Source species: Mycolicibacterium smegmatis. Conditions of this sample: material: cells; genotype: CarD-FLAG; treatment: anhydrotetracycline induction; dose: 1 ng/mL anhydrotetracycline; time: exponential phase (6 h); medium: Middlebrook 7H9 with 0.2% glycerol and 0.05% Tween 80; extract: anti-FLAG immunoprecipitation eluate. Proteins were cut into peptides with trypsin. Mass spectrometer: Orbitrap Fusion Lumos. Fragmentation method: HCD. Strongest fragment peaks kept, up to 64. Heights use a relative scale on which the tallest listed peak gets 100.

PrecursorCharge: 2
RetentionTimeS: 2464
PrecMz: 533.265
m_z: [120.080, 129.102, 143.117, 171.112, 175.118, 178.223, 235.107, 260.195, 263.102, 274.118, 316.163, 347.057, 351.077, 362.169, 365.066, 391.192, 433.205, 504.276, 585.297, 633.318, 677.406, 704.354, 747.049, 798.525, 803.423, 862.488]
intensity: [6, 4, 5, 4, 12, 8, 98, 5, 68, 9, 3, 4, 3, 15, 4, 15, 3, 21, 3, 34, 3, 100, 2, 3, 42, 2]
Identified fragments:
175.118 → y1 +R
391.192 → y3 +SE
504.276 → y4 +I
633.318 → y5 +E
704.354 → y6 +A
803.423 → y7 +V
263.102 → b2 +DF
362.169 → b3 +V
433.205 → b4 +A
235.107 → a2
143.117 → int. VA-28
171.112 → int. VA
120.080 → immonium F
Ranked matches:
  DFVAEISER (prob. 0.99)
PTMs: none | Elemental formula: C46H72N12O17 | Monoisotopic mass: 1064.5138 Da | Bonds covered: 6 of 8 | Protein: Fatty acid synthase (MSMEI_4637, I7GCU8) | Organism: Mycolicibacterium smegmatis | Neutral mass: 1064.515 Da